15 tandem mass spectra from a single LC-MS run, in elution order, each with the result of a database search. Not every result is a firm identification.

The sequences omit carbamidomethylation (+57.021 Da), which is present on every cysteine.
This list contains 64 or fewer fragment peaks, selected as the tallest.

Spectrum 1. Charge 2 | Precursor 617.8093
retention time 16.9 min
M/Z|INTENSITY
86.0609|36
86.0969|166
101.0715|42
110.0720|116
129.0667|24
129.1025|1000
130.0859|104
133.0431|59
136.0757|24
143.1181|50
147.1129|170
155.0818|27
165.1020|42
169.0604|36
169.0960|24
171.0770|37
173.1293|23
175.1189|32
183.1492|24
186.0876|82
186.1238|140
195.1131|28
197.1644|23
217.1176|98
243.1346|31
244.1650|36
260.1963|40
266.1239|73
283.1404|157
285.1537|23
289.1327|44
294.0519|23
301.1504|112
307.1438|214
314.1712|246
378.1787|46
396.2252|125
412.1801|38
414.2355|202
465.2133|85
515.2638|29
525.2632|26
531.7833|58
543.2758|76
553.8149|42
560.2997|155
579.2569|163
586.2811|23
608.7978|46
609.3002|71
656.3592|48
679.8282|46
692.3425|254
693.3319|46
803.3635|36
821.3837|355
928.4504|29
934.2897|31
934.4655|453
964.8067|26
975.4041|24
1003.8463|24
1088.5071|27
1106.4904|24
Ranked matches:
  DGKLEINSACK, probability 99%
PTMs: only the fixed ones | Error: +1.4 ppm | Cleavages seen: 10 of 10 | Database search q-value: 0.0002
Peak labels:
147.1129	y1
307.1438	y2
378.1787	y3
465.2133	y4
579.2569	y5
692.3425	y6
821.3837	y7
934.4655	y8
531.7833	y9^2+
560.2997	y10^2+
301.1504	b3
414.2355	b4
543.2758	b5
656.3592	b6
1088.5071	b10
129.1025	y1-H2O
130.0859	y1-NH3
289.1327	y2-H2O
803.3635	y7-H2O
283.1404	b3-H2O
396.2252	b4-H2O
525.2632	b5-H2O
608.7978	p-H2O^2+
609.3002	p-NH3^2+
186.1238	internal-GK
243.1346	internal-LE
86.0969	Imm-L/I
133.0431	Imm-C(cam)

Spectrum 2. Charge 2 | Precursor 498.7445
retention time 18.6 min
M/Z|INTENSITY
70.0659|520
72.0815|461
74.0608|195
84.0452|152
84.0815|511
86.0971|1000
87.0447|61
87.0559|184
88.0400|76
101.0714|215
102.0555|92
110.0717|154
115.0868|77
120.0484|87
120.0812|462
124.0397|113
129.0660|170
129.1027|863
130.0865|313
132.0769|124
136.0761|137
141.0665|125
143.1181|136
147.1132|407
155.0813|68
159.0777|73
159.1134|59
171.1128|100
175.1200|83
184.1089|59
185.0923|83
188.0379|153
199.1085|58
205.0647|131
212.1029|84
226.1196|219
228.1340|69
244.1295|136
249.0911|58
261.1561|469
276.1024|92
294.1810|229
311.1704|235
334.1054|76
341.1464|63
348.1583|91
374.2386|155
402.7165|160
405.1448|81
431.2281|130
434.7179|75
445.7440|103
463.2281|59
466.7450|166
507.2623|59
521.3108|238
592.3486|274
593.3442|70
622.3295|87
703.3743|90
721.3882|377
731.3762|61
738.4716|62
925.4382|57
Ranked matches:
  AGM[Oxidation]EAFLNK, probability 99%
PTMs: oxidation on M3 | Error: -0.2 ppm | Cleavages seen: 8 of 8 | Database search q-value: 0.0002
Peak labels:
147.1132	y1
261.1561	y2
374.2386	y3
521.3108	y4
592.3486	y5
721.3882	y6
434.7179	y7^2+
925.4382	y8
463.2281	y8^2+
129.0660	b2
276.1024	b3
405.1448	b4
129.1027	y1-H2O
130.0865	y1-NH3
244.1295	y2-NH3
703.3743	y6-H2O
402.7165	y7-CH4SO^2+
431.2281	y8-CH4SO^2+
212.1029	b3-CH4SO
341.1464	b4-CH4SO
101.0714	a2
466.7450	p-CH4SO^2+
205.0647	internal-GM[Oxidation]
228.1340	internal-LN
334.1054	internal-GM[Oxidation]E
348.1583	internal-EAF
84.0452	Imm-E-H2O
84.0815	Imm-K-NH3
86.0971	Imm-L/I
87.0559	Imm-N
102.0555	Imm-E
120.0812	Imm-F

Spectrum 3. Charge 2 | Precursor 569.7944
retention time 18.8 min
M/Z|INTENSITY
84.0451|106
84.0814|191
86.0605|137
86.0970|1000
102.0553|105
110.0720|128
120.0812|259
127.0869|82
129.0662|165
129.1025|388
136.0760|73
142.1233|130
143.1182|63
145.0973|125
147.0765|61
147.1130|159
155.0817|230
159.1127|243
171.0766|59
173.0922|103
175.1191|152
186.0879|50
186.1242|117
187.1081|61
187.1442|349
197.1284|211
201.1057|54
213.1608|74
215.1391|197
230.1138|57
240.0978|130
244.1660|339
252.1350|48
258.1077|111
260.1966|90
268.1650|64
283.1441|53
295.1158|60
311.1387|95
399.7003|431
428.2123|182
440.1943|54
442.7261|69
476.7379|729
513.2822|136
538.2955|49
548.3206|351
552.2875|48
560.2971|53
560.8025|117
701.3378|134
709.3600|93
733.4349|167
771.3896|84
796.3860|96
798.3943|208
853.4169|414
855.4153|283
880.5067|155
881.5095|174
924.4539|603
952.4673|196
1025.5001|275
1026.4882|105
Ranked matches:
  ITAGSGNYSIR, probability 90%
PTMs: none | Error: -3.1 ppm | Cleavages seen: 6 of 10 | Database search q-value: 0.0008
Peak labels:
175.1191	y1
538.2955	y4
709.3600	y6
853.4169	y8
924.4539	y9
1025.5001	y10
215.1391	b2
197.1284	b2-H2O
268.1650	b3-H2O
187.1442	a2
230.1138	internal-TAG
86.0970	Imm-L/I
136.0760	Imm-Y

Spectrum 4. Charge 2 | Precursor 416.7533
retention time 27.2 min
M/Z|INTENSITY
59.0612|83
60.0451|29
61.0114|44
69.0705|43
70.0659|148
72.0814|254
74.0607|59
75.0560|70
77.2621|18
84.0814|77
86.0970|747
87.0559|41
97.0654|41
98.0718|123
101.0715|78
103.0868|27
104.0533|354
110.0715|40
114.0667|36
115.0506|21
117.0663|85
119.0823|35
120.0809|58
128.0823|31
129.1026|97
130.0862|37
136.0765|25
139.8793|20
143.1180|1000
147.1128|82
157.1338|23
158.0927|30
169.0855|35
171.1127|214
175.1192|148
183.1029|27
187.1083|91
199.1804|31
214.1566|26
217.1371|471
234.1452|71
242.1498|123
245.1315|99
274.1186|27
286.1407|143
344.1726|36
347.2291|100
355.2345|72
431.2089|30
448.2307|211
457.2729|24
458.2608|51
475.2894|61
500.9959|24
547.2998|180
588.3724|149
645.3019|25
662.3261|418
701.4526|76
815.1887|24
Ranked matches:
  MLIQLSK, probability 99%
PTMs: none | Error: +3.9 ppm | Cleavages seen: 6 of 6 | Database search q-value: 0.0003
Peak labels:
147.1128	y1
234.1452	y2
347.2291	y3
475.2894	y4
588.3724	y5
701.4526	y6
245.1315	b2
129.1026	y1-H2O
130.0862	y1-NH3
457.2729	y4-H2O
458.2608	y4-NH3
217.1371	a2
355.2345	internal-LIQ
60.0451	Imm-S
84.0814	Imm-K-NH3
86.0970	Imm-L/I
101.0715	Imm-Q
104.0533	Imm-M
Another precursor seems to contribute: GLDVSWR, charge 2, m/z 416.72; its peaks: b2 171.1127, y1 175.1192, b3 286.1407, y3 448.2307, y4 547.2998, y5 662.3261

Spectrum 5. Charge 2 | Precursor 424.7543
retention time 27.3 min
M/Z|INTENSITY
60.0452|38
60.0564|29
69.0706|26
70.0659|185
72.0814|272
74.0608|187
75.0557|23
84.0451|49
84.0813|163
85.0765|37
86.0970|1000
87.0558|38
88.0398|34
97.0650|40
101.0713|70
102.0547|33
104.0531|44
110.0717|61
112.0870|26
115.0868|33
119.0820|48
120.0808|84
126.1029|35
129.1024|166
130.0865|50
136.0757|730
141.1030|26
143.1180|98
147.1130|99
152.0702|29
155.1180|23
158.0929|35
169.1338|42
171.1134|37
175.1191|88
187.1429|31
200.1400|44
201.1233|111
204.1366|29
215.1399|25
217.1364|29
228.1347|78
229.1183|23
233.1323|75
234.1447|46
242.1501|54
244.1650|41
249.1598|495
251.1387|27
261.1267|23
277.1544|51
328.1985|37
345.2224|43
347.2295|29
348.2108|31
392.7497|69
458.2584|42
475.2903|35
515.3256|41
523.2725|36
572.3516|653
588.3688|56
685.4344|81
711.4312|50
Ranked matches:
  YIGGILGR, probability 95%
PTMs: none | Error: +2.9 ppm | Cleavages seen: 5 of 7 | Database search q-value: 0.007
Peak labels:
175.1191	y1
345.2224	y3
515.3256	y5
572.3516	y6
685.4344	y7
277.1544	b2
158.0929	y1-NH3
328.1985	y3-NH3
249.1598	a2
143.1180	internal-IG-CO
171.1134	internal-IG
228.1347	internal-IGG
86.0970	Imm-L/I
112.0870	Imm-R-NH3
136.0757	Imm-Y

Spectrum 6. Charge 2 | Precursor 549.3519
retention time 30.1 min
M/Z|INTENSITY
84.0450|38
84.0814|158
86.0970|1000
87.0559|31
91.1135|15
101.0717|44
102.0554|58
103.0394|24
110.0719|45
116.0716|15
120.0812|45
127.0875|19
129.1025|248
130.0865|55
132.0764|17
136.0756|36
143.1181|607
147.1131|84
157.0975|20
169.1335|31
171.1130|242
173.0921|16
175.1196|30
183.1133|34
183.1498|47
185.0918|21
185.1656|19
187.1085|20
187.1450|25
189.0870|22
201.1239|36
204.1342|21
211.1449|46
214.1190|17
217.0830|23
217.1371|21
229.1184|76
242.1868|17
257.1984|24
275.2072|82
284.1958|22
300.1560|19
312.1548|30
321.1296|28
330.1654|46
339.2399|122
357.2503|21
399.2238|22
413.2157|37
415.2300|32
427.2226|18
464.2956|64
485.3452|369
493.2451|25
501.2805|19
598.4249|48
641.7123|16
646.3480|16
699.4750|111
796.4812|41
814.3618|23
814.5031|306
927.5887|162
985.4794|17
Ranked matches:
  GIIDTIPLKK, probability 99%
PTMs: none | Error: +3.3 ppm | Cleavages seen: 7 of 9 | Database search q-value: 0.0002
Peak labels:
147.1131	y1
275.2072	y2
485.3452	y4
598.4249	y5
699.4750	y6
814.5031	y7
927.5887	y8
464.2956	y8^2+
171.1130	b2
284.1958	b3
399.2238	b4
129.1025	y1-H2O
130.0865	y1-NH3
257.1984	y2-H2O
143.1181	a2
183.1498	internal-IP-CO
189.0870	internal-DT-CO
201.1239	internal-ID-CO
211.1449	internal-IP
217.0830	internal-DT
229.1184	internal-ID
242.1868	internal-LK
312.1548	internal-IDT-H2O
330.1654	internal-IDT
339.2399	internal-PLK
84.0814	Imm-K-NH3
86.0970	Imm-L/I

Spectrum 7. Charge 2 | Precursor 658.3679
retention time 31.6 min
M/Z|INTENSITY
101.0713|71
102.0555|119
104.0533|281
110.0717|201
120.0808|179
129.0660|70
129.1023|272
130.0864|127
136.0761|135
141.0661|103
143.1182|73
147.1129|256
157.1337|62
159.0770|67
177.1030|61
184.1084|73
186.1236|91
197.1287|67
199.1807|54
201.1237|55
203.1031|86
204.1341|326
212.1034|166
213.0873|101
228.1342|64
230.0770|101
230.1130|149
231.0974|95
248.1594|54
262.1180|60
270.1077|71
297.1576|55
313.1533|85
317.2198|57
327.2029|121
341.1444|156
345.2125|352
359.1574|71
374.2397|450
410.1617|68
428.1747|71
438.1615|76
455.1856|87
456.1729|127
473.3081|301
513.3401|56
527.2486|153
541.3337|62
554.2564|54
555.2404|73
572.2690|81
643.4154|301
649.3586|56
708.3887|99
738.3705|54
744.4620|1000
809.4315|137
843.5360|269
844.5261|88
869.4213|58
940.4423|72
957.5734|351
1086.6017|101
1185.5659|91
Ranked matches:
  AGTENVTGIVGLGK, probability 99%
PTMs: none | Error: +5.3 ppm | Cleavages seen: 11 of 13 | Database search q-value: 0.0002
Peak labels:
147.1129	y1
204.1341	y2
317.2198	y3
374.2397	y4
473.3081	y5
643.4154	y7
744.4620	y8
843.5360	y9
957.5734	y10
129.0660	b2
230.1130	b3
359.1574	b4
572.2690	b6
129.1023	y1-H2O
130.0864	y1-NH3
186.1236	y2-H2O
212.1034	b3-H2O
341.1444	b4-H2O
455.1856	b5-H2O
456.1729	b5-NH3
554.2564	b6-H2O
555.2404	b6-NH3
101.0713	a2
649.3586	p-H2O^2+
141.0661	internal-GT-H2O
159.0770	internal-GT
201.1237	internal-VT
203.1031	internal-TE-CO
213.0873	internal-TE-H2O
228.1342	internal-GLG
231.0974	internal-TE
327.2029	internal-GIVG
102.0555	Imm-E

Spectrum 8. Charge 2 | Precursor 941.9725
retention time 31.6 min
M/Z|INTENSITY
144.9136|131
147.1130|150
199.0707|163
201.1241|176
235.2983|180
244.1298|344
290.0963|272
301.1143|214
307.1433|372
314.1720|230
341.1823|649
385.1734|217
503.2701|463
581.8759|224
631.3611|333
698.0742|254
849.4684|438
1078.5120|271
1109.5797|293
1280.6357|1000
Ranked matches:
  SDSLSITTNDAFKPVCK, probability 90%
PTMs: only the fixed ones | Error: +8.6 ppm | Cleavages seen: 7 of 16 | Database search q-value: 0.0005
Peak labels:
147.1130	y1
307.1433	y2
503.2701	y4
631.3611	y5
849.4684	y7
1280.6357	y11
290.0963	b3
385.1734	b4-H2O
201.1241	internal-SL
301.1143	internal-NDA

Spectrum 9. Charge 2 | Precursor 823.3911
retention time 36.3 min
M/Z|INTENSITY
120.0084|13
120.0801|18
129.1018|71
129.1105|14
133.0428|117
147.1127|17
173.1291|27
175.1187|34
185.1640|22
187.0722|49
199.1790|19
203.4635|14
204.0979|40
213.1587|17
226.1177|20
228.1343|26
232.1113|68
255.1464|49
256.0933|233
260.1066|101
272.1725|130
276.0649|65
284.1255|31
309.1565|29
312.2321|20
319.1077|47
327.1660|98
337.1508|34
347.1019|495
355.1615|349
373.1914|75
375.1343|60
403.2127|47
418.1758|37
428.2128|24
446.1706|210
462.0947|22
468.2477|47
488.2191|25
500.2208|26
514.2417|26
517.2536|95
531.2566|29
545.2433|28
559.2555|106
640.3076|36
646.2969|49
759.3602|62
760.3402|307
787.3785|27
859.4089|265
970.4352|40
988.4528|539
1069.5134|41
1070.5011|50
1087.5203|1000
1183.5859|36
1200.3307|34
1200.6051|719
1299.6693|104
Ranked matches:
  ADCVIVEVNENMPR, probability 99%
PTMs: only the fixed ones | Error: +4.7 ppm | Cleavages seen: 12 of 13 | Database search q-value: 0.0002
Peak labels:
175.1187	y1
272.1725	y2
403.2127	y3
517.2536	y4
646.2969	y5
760.3402	y6
859.4089	y7
988.4528	y8
1087.5203	y9
1200.6051	y10
1299.6693	y11
187.0722	b2
347.1019	b3
446.1706	b4
559.2555	b5
255.1464	y2-NH3
970.4352	y8-H2O
1069.5134	y9-H2O
1070.5011	y9-NH3
1183.5859	y10-NH3
640.3076	b6-H2O
319.1077	a3
418.1758	a4
531.2566	a5
185.1640	internal-VI-CO
213.1587	internal-VI
232.1113	internal-CV-CO
260.1066	internal-CV
276.0649	internal-DC
373.1914	internal-CVI
375.1343	internal-DCV
488.2191	internal-DCVI
133.0428	Imm-C(cam)

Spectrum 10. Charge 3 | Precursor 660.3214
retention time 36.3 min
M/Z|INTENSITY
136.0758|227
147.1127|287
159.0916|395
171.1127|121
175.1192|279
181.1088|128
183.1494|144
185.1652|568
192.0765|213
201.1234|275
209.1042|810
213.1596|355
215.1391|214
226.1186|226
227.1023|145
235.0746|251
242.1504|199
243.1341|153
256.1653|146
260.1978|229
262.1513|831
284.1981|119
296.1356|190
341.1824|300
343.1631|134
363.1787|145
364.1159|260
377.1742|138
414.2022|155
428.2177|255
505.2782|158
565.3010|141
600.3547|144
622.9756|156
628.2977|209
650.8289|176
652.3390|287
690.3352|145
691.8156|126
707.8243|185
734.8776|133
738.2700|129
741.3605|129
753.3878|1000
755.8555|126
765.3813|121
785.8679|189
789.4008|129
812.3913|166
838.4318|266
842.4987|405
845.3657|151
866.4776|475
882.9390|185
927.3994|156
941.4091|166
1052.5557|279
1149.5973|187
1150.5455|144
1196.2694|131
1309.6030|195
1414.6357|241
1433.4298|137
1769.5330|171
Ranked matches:
  AHSLGVDSCWITFKDSR, probability 99%
PTMs: only the fixed ones | Error: +2.9 ppm | Cleavages seen: 12 of 16 | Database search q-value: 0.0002
Peak labels:
175.1192	y1
262.1513	y2
377.1742	y3
505.2782	y4
652.3390	y5
753.3878	y6
866.4776	y7
1052.5557	y8
1414.6357	y11
707.8243	y11^2+
785.8679	y13^2+
209.1042	b2
296.1356	b3
565.3010	b6
927.3994	b9
1309.6030	b12-H2O
181.1088	a2
171.1127	internal-LG
201.1234	internal-SL
215.1391	internal-IT
159.0916	Imm-W

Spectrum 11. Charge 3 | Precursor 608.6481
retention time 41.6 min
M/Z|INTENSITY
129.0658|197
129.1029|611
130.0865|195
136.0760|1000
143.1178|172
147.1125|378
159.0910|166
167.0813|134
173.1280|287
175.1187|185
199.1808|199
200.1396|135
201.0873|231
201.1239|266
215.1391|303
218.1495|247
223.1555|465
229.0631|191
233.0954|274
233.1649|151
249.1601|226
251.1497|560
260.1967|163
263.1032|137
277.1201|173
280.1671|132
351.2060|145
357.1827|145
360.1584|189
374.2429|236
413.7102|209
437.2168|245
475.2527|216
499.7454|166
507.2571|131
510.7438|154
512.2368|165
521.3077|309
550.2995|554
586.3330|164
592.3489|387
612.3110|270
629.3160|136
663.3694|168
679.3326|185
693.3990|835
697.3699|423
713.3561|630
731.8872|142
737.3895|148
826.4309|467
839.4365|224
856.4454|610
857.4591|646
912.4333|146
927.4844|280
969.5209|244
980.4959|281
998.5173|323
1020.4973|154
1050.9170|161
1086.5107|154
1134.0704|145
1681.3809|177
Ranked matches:
  HLADIFEATITHGAEAK, probability 99%
PTMs: none | Error: +0.6 ppm | Cleavages seen: 12 of 16 | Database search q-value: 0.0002
Peak labels:
147.1125	y1
218.1495	y2
475.2527	y5
612.3110	y6
713.3561	y7
357.1827	y7^2+
826.4309	y8
927.4844	y9
998.5173	y10
251.1497	b2
437.2168	b4
550.2995	b5
697.3699	b6
413.7102	b7^2+
499.7454	b9^2+
129.1029	y1-H2O
130.0865	y1-NH3
200.1396	y2-H2O
201.1239	y2-NH3
629.3160	y12-NH3^2+
980.4959	b9-H2O
223.1555	a2

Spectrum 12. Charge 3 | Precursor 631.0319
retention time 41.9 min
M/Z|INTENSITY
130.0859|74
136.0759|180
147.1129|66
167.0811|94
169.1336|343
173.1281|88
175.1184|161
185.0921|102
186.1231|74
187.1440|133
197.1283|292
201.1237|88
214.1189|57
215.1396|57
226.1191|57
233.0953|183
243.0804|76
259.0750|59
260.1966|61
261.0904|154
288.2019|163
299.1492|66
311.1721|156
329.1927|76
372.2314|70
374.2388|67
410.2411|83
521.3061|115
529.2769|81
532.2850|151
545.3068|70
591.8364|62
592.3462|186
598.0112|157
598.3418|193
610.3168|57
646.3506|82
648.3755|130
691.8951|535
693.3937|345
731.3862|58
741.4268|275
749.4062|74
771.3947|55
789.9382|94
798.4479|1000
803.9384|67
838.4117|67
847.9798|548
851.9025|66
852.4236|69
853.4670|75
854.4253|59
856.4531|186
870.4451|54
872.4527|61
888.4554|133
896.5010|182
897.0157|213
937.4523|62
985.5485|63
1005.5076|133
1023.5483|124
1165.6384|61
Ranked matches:
  VPVNVSLNPLDREALVR, probability 99%
PTMs: none | Error: +2.7 ppm | Cleavages seen: 9 of 16 | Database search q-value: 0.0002
Peak labels:
175.1184	y1
372.2314	y6^2+
591.8364	y10^2+
648.3755	y11^2+
691.8951	y12^2+
741.4268	y13^2+
798.4479	y14^2+
847.9798	y15^2+
896.5010	y16^2+
598.0112	y16^3+
197.1283	b2
410.2411	b4
1165.6384	y10-NH3
789.9382	y14-NH3^2+
169.1336	a2
173.1281	internal-SL-CO
186.1231	internal-VN-CO
201.1237	internal-SL
214.1189	internal-VN
311.1721	internal-PVN
598.3418	y16^3+ 13C

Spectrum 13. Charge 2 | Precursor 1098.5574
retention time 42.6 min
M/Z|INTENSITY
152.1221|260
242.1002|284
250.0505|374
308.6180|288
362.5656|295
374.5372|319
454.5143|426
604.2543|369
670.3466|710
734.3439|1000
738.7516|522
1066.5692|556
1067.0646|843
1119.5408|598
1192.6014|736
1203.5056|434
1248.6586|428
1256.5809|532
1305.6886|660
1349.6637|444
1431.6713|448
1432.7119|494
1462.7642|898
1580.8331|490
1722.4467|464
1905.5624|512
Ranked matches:
  LTGDMPLVLHGGTGIPDDM[Oxidation]IK, probability 60%
Peak labels:
734.3439	y6
1119.5408	y11
1256.5809	y12
1349.6637	b14
1462.7642	b15

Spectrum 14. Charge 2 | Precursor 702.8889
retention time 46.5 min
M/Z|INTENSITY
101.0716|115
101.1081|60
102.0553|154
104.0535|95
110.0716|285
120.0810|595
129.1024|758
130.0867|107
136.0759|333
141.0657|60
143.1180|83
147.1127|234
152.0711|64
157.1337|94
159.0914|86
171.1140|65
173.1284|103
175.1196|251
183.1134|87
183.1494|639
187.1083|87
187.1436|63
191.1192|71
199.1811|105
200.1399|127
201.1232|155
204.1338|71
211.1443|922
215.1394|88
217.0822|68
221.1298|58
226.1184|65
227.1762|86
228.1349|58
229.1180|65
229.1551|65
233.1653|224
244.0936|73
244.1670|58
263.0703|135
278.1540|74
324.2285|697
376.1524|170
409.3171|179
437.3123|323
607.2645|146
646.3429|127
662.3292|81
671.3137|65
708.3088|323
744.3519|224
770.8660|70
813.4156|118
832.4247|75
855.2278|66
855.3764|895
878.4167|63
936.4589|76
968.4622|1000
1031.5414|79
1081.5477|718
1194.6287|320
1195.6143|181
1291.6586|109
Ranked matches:
  IPIIIFTCSGGAR, probability 99%
PTMs: only the fixed ones | Error: +2.7 ppm | Cleavages seen: 8 of 12 | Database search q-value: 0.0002
Peak labels:
175.1196	y1
607.2645	y6
708.3088	y7
855.3764	y8
968.4622	y9
1081.5477	y10
1194.6287	y11
646.3429	y12^2+
211.1443	b2
324.2285	b3
437.3123	b4
183.1494	a2
409.3171	a4
199.1811	internal-II-CO
227.1762	internal-II
120.0810	Imm-F

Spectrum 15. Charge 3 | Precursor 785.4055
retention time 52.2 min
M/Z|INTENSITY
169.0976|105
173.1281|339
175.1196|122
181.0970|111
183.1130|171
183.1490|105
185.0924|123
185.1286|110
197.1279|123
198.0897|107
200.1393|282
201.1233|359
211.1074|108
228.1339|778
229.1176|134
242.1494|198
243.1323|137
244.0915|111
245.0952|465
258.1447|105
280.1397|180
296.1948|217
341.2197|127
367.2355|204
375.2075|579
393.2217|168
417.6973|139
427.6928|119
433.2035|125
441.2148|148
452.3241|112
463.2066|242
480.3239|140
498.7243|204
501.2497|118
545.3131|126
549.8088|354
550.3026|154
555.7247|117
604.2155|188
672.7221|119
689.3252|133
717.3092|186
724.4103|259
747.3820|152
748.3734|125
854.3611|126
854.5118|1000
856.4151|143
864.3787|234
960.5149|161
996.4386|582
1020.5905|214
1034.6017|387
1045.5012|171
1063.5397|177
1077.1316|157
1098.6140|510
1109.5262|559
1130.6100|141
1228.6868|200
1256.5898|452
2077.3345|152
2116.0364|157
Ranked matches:
  AAHLPGM[Oxidation]CAALFPM[Oxidation]PVIGIPMK, probability 90%
PTMs: oxidation on M7 and oxidation on M14 | Error: +5.4 ppm | Cleavages seen: 10 of 21 | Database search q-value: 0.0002
Peak labels:
375.2075	y3
545.3131	y5
854.5118	y8
1098.6140	y10
549.8088	y10^2+
280.1397	b3
393.2217	b4
854.3611	b8
427.6928	b8^2+
463.2066	b9^2+
996.4386	b10
498.7243	b10^2+
1109.5262	b11
1256.5898	b12
367.2355	internal-PVIG
441.2148	internal-PM[Oxidation]PV

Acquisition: The study's record names Anaerostipes caccae and Pseudoramibacter alactolyticus. The sample: material: cells; time: mid-exponential phase. Digestion: trypsin. The fragmentation method was HCD, and the measurements were made on Q Exactive.